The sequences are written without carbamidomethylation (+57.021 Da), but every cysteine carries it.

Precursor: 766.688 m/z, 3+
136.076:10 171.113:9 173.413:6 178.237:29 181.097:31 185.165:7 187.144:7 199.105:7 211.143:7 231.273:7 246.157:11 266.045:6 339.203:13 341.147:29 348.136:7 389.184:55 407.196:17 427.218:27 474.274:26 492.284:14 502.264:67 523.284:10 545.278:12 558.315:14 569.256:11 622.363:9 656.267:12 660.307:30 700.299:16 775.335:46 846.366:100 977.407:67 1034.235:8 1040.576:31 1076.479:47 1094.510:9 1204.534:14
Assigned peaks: 545.278 = y4, 660.307 = y5, 775.335 = y6, 846.366 = y7, 977.407 = y8, 1076.479 = y9, 1204.534 = y10, 569.256 = b5, 700.299 = b6, 1094.510 = b10, 211.143 = int PI, 339.203 = int PIQ, 341.147 = int PDQ, 523.284 = int PSPIQ, 656.267 = int PDQMPS
Rank 1: LDPDQMPSPIQVMADDQQNR
Assignment confidence: 0.90
Other possibilities: none
Mods: none
Formula: C94H152N28O35S2
Share of listed intensity explained: 51%
Cleavages seen: 9 of 19

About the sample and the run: Species listed for the study: Spodoptera frugiperda and Trichoplusia ni. Sample conditions: strain: High Five; material: cells; extract: tryptic peptides, high pH reversed-phase prefractionated; method: MaxQuant Andromeda peak list, HCD FTMS. Peptides were produced with trypsin as the protease. Fragment peaks have been charge-reduced to 1+ wherever their charge could be determined.